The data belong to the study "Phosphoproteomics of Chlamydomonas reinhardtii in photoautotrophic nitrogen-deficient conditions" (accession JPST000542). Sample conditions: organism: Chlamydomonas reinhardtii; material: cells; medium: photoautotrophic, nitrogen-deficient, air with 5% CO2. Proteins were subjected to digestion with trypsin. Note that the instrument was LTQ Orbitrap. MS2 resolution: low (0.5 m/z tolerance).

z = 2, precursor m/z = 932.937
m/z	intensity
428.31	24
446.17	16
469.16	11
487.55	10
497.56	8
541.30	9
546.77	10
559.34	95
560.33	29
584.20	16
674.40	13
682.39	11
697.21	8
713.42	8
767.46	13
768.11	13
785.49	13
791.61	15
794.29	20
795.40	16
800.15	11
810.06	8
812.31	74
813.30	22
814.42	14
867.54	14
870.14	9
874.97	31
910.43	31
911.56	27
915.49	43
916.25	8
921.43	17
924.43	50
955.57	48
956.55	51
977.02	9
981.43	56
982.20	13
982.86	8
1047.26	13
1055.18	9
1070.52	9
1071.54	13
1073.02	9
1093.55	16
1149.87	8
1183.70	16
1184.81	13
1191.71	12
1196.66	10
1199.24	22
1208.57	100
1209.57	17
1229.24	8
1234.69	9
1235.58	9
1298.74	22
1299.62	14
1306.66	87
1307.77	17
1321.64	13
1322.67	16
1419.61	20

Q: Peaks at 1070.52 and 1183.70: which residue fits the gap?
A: Observed 113.18, residue mass 113.08, matched to leucine or isoleucine (L/I).

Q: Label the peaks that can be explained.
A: 446.17 [y_4]; 559.34 [y_5]; 674.40 [y_6]; 955.57 [y_9]; 1070.52 [y_10]; 1183.70 [y_11]; 1298.74 [y_12]; 682.39 [b_6]; 910.43 [b_8]; 981.43 [b_9]; 1306.66 [b_12]; 1419.61 [b_13]; 428.31 [y_4-18]; 867.54 [y_8-17]; 469.16 [b_5-98]; 584.20 [b_6-98]; 812.31 [b_8-98]; 1093.55 [b_11-98]; 1208.57 [b_12-98]; 1321.64 [b_13-98]; 924.43 [precursor-18(2+)]; 560.33 [y_5 isotope]; 813.30 [b_8-98 isotope]; 1184.81 [y_11 isotope]; 1209.57 [b_12-98 isotope]; 1299.62 [y_12 isotope]; 1307.77 [b_12 isotope]

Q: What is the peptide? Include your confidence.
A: GRAS(+79.97)DDIDAPLDLPTTK (99%)

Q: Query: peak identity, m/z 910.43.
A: It is b_8 at m/z 910.43: the first 8 residues (GRASDDID), charge 1+.